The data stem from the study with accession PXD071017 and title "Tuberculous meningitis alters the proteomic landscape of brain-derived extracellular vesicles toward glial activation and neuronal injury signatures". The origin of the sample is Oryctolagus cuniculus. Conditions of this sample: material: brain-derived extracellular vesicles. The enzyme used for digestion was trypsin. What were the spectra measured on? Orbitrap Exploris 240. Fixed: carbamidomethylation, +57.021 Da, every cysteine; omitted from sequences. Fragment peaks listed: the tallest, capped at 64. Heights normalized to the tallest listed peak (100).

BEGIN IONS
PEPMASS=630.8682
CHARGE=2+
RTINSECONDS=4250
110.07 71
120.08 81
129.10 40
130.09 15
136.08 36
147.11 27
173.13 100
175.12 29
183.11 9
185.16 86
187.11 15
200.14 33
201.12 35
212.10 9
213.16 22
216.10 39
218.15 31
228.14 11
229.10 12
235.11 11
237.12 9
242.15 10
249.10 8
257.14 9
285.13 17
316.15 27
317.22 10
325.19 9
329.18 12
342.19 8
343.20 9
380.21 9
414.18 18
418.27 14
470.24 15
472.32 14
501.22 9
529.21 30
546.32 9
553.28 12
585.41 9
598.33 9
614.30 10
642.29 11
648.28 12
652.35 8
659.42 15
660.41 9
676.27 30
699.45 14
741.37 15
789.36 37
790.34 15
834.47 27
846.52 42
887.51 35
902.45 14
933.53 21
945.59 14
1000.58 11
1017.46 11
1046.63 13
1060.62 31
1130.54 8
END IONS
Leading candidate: SLDVFNIILAR [high]
Mods: none
Elemental formula: C58H97N15O16
Calculated mass: 1259.7238 Da
Error: -1.5 ppm
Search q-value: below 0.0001
Taxon: Oryctolagus cuniculus
Stretches of unproven order: S1-L2, I8-A10
Interpreted peaks:
120.08 → imm. F
173.13 → a2
175.12 → y1
183.11 → b2-H2O
201.12 → b2
316.15 → b3
472.32 → y4
585.41 → y5
699.45 → y6
846.52 → y7
945.59 → y8
1060.62 → y9